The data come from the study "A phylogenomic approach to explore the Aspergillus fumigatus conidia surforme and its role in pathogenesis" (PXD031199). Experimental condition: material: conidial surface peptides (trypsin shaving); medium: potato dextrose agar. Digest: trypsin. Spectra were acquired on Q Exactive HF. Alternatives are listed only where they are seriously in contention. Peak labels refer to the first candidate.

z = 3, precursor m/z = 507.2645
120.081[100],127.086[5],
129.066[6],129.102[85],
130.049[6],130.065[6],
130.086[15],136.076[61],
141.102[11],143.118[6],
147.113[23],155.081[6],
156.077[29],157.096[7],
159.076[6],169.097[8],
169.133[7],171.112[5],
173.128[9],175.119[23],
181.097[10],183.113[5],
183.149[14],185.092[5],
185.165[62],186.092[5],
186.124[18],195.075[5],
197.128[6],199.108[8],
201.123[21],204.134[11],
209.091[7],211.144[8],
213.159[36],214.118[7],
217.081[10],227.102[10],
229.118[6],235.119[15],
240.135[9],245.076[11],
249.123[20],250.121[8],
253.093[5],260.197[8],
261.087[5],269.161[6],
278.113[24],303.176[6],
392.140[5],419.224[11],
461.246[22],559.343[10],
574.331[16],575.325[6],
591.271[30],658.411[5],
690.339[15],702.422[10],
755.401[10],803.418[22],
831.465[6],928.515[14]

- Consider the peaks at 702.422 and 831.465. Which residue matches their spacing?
  They sit 129.043 apart, and that matches glutamate (E) (residue mass 129.043).

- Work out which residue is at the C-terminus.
  It is arginine (R).

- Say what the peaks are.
  y1 (175.119); y3 (303.176); y5 (461.246); y6 (574.331); y7 (702.422); y8 (831.465); y9 (928.515); b3 (392.140); a2 (249.123); imm(F) (120.081)

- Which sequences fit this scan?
  FEDLSPEKLGTAGR 99%

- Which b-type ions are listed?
  b3.